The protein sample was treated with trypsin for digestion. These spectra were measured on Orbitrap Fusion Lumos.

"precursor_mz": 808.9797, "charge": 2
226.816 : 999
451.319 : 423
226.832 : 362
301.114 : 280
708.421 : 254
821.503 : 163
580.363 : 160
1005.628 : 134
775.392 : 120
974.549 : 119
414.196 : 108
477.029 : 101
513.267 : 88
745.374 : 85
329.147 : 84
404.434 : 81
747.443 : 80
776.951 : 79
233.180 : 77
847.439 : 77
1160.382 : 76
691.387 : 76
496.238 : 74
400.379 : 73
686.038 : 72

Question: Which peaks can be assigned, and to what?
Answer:
* 451.319 = y1 +K(+304.21)
* 580.363 = y2 +E
* 708.421 = y3 +Q
* 821.503 = y4 +L
* 1005.628 = y6 +AL
* 301.114 = b3 +AND
* 414.196 = b4 +I
* 513.267 = b5 +V
* 496.238 = b5-NH3

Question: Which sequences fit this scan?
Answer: ANDIVVALLQEK(+304.21)
Reliability: secure, 99%
Also possible: nothing close